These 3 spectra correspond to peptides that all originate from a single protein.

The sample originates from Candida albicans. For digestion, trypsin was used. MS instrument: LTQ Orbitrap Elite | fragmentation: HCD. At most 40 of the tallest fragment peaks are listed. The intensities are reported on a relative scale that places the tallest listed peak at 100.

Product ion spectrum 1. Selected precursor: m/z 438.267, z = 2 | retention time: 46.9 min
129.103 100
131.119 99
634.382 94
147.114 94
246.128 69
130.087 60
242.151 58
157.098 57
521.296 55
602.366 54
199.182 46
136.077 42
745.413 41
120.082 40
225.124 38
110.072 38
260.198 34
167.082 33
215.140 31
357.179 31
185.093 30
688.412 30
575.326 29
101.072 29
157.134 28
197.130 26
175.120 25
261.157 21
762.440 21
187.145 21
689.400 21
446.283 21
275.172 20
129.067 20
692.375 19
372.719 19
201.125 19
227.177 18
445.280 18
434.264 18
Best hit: LQLSSSIK
ID confidence: 99%
Close rivals: none
Peak labels: 129.103 (y1-H2O); 634.382 (y6); 147.114 (y1); 130.087 (y1-NH3); 242.151 (b2); 521.296 (y5); 745.413 (y7-NH3); 225.124 (b2-NH3); 260.198 (y2); 101.072 (imm Q); 762.440 (y7); 372.719 (y7-H2O(2+)); 434.264 (y4)

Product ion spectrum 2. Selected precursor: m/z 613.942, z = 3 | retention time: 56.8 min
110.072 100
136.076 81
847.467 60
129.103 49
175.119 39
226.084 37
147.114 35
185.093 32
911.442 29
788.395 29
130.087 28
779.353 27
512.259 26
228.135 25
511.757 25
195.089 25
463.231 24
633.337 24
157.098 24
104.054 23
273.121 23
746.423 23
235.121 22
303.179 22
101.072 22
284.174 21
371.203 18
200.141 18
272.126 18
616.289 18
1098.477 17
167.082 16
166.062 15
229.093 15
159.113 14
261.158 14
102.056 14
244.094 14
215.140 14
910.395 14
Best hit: ENSPSVQSTMYNMSHK
ID confidence: 99%
Close rivals: none
Peak labels: 110.072 (imm H); 136.076 (imm Y); 129.103 (y1-H2O); 226.084 (b2-H2O); 147.114 (y1); 185.093 (int(SP)); 130.087 (y1-NH3); 779.353 (y6); 228.135 (int(VQ)); 157.098 (int(SP-CO)); 104.054 (imm M); 101.072 (imm Q); 284.174 (y2); 371.203 (y3); 200.141 (int(VQ-CO)); 272.126 (int(SPS)); 616.289 (y5); 1098.477 (y9); 167.082 (int(SP-H2O)); 102.056 (a1); 244.094 (b2); 910.395 (y7)

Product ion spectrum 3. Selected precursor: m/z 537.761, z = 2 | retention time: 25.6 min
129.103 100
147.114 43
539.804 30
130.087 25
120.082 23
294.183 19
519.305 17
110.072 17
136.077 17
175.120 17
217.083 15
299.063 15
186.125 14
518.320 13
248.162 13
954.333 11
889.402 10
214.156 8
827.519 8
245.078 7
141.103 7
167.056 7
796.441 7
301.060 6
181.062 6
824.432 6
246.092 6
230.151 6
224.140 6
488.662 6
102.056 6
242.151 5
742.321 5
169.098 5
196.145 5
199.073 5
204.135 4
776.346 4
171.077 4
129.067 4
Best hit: GKFDESYTK
ID confidence: 99%
Close rivals: none
Peak labels: 129.103 (y1-H2O); 147.114 (y1); 130.087 (y1-NH3); 120.082 (imm F); 136.077 (imm Y); 186.125 (b2); 248.162 (y2); 889.402 (y7); 230.151 (y2-H2O); 102.056 (imm E); 169.098 (b2-NH3)

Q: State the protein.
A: Uricase (CAALFM_C200180CA, Q5ACV3).

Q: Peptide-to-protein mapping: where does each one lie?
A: GKFDESYTK (43-51), LQLSSSIK (144-151), ENSPSVQSTMYNMSHK (228-243).

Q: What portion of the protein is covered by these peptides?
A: That is 33 of 303 residues, so 11%.